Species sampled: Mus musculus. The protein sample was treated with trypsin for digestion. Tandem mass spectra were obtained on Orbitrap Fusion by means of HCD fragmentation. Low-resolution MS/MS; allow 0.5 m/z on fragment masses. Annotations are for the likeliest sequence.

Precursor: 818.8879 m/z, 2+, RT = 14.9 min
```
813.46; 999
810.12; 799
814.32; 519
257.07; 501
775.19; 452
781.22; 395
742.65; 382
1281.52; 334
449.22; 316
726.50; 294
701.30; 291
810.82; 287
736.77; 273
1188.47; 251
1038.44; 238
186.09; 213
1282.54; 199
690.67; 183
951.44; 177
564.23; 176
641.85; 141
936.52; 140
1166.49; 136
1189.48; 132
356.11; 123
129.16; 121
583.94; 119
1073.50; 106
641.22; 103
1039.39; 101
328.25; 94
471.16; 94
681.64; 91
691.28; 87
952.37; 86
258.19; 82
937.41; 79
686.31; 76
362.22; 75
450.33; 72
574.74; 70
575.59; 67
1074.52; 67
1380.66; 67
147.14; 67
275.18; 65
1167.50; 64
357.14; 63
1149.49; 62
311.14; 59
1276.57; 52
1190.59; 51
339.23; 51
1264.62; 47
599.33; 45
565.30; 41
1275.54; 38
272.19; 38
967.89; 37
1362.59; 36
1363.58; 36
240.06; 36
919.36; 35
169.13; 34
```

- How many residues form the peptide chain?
  15 amino acid residues.

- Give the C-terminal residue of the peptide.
  Lysine, symbol K.

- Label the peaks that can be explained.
  147.14 [y1], 169.13 [b2-17], 186.09 [b2], 240.06 [b3-17], 257.07 [b3], 275.18 [y2], 328.25 [a4], 339.23 [b4-17], 356.11 [b4], 362.22 [y3], 449.22 [y4], 450.33 [y4 iso1], 471.16 [b5], 564.23 [y5], 565.30 [y5 iso1], 574.74 [y10-18^2], 583.94 [y10^2], 599.33 [b6], 641.22 [y11^2], 686.31 [b7], 690.67 [y12^2], 701.30 [y6], 726.50 [y13^2], 810.12 [prec-18^2], 810.82 [prec-17^2], 814.32 [y7], 919.36 [b9-17], 936.52 [b9], 937.41 [b9 iso1], 951.44 [y8], 952.37 [y8 iso1], 1038.44 [y9], 1039.39 [y9 iso1], 1073.50 [b10], 1074.52 [b10 iso1], 1149.49 [y10-17], 1166.49 [y10], 1167.50 [y10 iso1], 1188.47 [b11], 1189.48 [b11 iso1], 1264.62 [y11-17], 1275.54 [b12], 1281.52 [y11], 1282.54 [y11 iso1], 1380.66 [y12]

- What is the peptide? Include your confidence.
  ANAVDQSHLHDSSQK
Match probability: 99%
Competing matches: none close

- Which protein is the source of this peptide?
  Phosphoinositide 3-kinase regulatory subunit 4 (Pik3r4, Q8VD65), residues 802 to 816.

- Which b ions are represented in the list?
  b2, b3, b4, b5, b6, b7, b9, b10, b11 and b12.

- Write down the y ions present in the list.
  y1, y2, y3, y4, y5, y6, y7, y8, y9, y10, y11, y12 and y13.

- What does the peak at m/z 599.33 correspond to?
  The identity of the m/z 599.33 peak is b6: the first 6 residues (ANAVDQ), charge 1+.